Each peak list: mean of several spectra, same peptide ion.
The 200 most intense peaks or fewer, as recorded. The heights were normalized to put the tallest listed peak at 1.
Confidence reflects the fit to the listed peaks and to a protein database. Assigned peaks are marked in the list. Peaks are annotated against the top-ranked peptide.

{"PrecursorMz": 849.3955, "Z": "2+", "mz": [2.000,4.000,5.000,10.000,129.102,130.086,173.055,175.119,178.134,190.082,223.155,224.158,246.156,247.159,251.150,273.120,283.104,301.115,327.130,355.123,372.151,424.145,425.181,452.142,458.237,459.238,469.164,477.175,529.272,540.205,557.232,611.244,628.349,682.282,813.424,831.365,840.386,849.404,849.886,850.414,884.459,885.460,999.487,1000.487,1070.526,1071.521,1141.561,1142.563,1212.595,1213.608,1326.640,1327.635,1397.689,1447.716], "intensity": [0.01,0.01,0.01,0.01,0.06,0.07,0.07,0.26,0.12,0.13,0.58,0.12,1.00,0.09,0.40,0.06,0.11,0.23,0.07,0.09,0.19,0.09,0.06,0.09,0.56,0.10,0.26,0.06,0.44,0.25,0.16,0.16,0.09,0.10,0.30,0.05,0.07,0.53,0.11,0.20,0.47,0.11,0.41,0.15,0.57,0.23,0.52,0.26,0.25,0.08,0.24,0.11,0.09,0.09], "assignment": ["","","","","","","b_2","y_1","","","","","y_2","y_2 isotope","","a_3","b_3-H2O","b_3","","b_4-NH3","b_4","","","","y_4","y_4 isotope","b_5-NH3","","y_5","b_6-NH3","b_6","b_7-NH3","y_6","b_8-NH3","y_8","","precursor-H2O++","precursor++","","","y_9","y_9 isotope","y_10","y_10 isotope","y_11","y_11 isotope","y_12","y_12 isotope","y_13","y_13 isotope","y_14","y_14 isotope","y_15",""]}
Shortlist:
#1 N[Deamidated]GQANAAADAGQVAPDAR (prob. 99%)
Mods: deamidation on N1
Monoisotopic mass: 1696.7765 Da
Source protein: Uncharacterized protein YbgS (ybgS, P0AAV6)
Taxon: Escherichia coli

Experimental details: The biological source of the sample is Escherichia coli. Fragment ions were generated by HCD.